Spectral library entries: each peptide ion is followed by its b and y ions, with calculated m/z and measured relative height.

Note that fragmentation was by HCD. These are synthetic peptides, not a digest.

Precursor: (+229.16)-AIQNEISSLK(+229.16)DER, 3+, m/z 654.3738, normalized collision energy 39
175.119=28.0 y(1)
301.207=25.0 b(1)
304.162=100.0 y(2)
414.291=19.0 b(2)
419.188=3.0 y(3)
445.269=1.0 y(5)++
488.785=2.0 y(6)++
532.301=3.0 y(7)++
542.350=18.0 b(3)
588.843=9.0 y(8)++
653.364=2.0 y(9)++
656.393=16.0 b(4)
710.386=2.0 y(10)++
771.966=3.0 b(10)++
774.415=4.0 y(11)++
776.446=1.0 y(4)
785.435=20.0 b(5)
829.480=33.0 b(11)++
830.957=5.0 y(12)++
894.001=8.0 b(12)++
898.520=4.0 b(6)
976.562=2.0 y(6)
985.552=2.0 b(7)
1063.594=6.0 y(7)
1176.679=2.0 y(8)
1419.764=2.0 y(10)

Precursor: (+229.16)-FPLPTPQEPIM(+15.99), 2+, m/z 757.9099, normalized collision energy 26
166.053=15.0 y(1)
279.137=6.0 y(2)
376.190=80.0 y(3)
377.239=6.0 b(1)
505.233=7.0 y(4)
587.375=23.0 b(3)
730.344=20.0 y(6)
785.476=49.0 b(5)
928.444=7.0 y(8)
1010.587=18.0 b(7)
1139.630=100.0 b(8)
1349.767=7.0 b(10)

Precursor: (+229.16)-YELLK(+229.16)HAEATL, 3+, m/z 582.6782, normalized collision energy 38
132.102=4.0 y(1)
233.150=10.0 y(2)
393.234=3.0 b(1)
522.276=9.0 b(2)
553.355=100.0 b(5)++
621.884=19.0 b(6)++
635.360=9.0 b(3)
657.403=6.0 b(7)++
721.924=9.0 b(8)++
748.444=3.0 b(4)
757.443=3.0 b(9)++

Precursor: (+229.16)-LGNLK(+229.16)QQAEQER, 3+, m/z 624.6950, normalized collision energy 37
175.119=100.0 y(1)
304.162=8.0 y(2)
343.254=28.0 b(1)
400.276=10.0 b(2)
432.220=37.0 y(3)
492.834=60.0 b(5)++
514.319=26.0 b(3)
556.863=42.0 b(6)++
561.263=10.0 y(4)
620.893=57.0 b(7)++
623.341=13.0 y(8)++
627.403=12.0 b(4)
632.300=19.0 y(5)
656.411=37.0 b(8)++
679.883=12.0 y(9)++
720.932=61.0 b(9)++
736.905=8.0 y(10)++
760.358=14.0 y(6)
765.415=54.0 y(11)++
784.962=25.0 b(10)++
849.483=56.0 b(11)++
888.417=17.0 y(7)
984.661=1.0 b(5)
1245.675=2.0 y(8)

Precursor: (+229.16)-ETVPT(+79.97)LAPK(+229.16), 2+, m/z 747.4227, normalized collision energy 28
359.213=17.0 b(1)
376.276=11.0 y(1)
460.260=29.0 b(2)
468.262=1.0 y(6)++
473.328=96.0 y(2)
544.366=20.0 y(3)
559.329=100.0 b(3)
657.450=20.0 y(4)
935.516=12.0 y(6)
950.480=2.0 b(6)
1021.517=10.0 b(7)
1135.633=1.0 y(8)

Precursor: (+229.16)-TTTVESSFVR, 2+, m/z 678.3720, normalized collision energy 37
175.119=100.0 y(1)
274.187=7.0 y(2)
331.218=26.0 b(1)
421.256=6.0 y(3)
508.288=6.0 y(4)
533.313=27.0 b(3)
595.320=40.0 y(5)
632.382=32.0 b(4)
724.362=12.0 y(6)
761.424=35.0 b(5)
823.431=12.0 y(7)
848.456=18.0 b(6)
924.479=25.0 y(8)
935.488=34.0 b(7)
1025.526=31.0 y(9)
1082.557=20.0 b(8)

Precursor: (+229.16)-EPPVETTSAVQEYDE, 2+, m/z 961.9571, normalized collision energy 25
148.060=13.7 y(1)
263.087=42.5 y(2)
359.213=70.0 b(1)
426.151=40.0 y(3)
456.266=3.8 b(2)
555.193=21.3 y(4)
652.387=27.5 b(4)
683.252=60.0 y(5)
781.429=35.0 b(5)
782.320=12.5 y(6)
882.477=22.5 b(6)
983.525=22.5 b(7)
1070.557=16.2 b(8)
1141.594=57.5 b(9)
1240.662=100.0 b(10)
1368.721=23.8 b(11)
1497.763=5.0 b(12)

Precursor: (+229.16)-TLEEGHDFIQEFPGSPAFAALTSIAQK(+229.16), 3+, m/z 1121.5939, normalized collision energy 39
331.218=4.0 b(1)
376.276=26.0 y(1)
444.302=3.0 b(2)
448.737=12.0 b(6)++
504.334=14.0 y(2)
506.251=100.0 b(7)++
573.345=12.0 b(3)
575.371=25.0 y(3)
579.785=39.0 b(8)++
636.327=14.0 b(9)++
688.456=7.0 y(4)
700.356=12.0 b(10)++
702.387=13.0 b(4)
759.409=19.0 b(5)
764.878=13.0 b(11)++
775.488=12.0 y(5)
876.535=17.0 y(6)
896.468=6.0 b(6)
989.619=9.0 y(7)
1011.494=25.0 b(7)
1060.656=11.0 y(8)
1131.693=6.0 y(9)
1158.563=16.0 b(8)
1271.647=10.0 b(9)
1278.762=5.0 y(10)
1399.706=5.0 b(10)
1446.852=6.0 y(12)
1528.748=7.0 b(11)
1675.817=3.0 b(12)
1687.958=2.0 y(15)

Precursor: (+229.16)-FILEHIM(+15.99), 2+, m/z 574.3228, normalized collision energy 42
166.053=24.0 y(1)
279.137=12.0 y(2)
377.239=33.0 b(1)
416.196=3.0 y(3)
435.258=25.0 b(5)++
490.323=52.0 b(2)
603.407=51.0 b(3)
732.449=100.0 b(4)
869.508=4.0 b(5)

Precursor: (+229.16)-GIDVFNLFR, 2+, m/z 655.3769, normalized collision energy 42
175.119=61.0 y(1)
287.192=23.0 b(1)
322.187=10.0 y(2)
400.276=12.0 b(2)
435.271=7.0 y(3)
515.303=100.0 b(3)
549.314=6.0 y(4)
614.371=69.0 b(4)
696.383=8.0 y(5)
761.440=36.0 b(5)
795.451=52.0 y(6)
875.482=52.0 b(6)
910.478=10.0 y(7)
988.567=6.0 b(7)
1023.562=3.0 y(8)

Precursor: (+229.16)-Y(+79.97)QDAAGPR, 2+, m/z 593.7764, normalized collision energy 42
175.119=77.0 y(1)
272.172=24.0 y(2)
329.193=26.0 y(3)
400.230=17.0 y(4)
471.267=100.0 y(5)
473.200=23.0 b(1)
586.294=8.0 y(6)
716.285=95.0 b(3)
787.323=47.0 b(4)
858.360=27.0 b(5)
915.381=28.0 b(6)

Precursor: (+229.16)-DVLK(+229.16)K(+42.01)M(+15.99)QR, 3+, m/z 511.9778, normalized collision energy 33
175.119=86.0 y(1)
303.178=11.0 y(2)
345.197=45.0 b(1)
444.266=52.0 b(2)
457.807=86.0 b(4)++
489.292=6.0 y(5)++
542.860=100.0 b(5)++
545.834=9.0 y(6)++
557.350=9.0 b(3)
595.368=40.0 y(7)++
616.378=50.0 b(6)++
680.407=39.0 b(7)++

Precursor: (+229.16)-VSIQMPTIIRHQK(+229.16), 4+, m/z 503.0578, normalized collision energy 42
321.200=4.0 y(3)++
329.239=18.0 b(1)
376.276=20.0 y(1)
399.251=3.0 y(4)++
407.926=3.0 y(8)+++
416.271=68.0 b(2)
455.793=12.0 y(5)++
504.334=13.0 y(2)
512.335=23.0 y(6)++
529.355=56.0 b(3)
562.859=42.0 y(7)++
611.385=100.0 y(8)++
641.393=14.0 y(3)
657.413=54.0 b(4)
676.905=10.0 y(9)++
788.454=3.0 b(5)

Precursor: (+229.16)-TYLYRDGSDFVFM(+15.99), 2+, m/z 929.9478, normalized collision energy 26
166.053=17.0 y(1)
313.122=49.0 y(2)
331.218=11.0 b(1)
412.190=5.0 y(3)
494.281=6.0 b(2)
521.282=14.0 b(6)++
559.258=7.0 y(4)
593.309=1.0 b(8)++
607.365=6.0 b(3)
650.822=100.0 b(9)++
724.356=15.0 b(10)++
770.429=3.0 b(4)
773.891=52.0 b(11)++
818.339=5.0 y(7)
847.425=61.0 b(12)++
1041.557=9.0 b(6)
1089.467=1.0 y(9)
1252.530=2.0 y(10)
1300.637=4.0 b(9)
1447.706=1.0 b(10)
1546.774=2.0 b(11)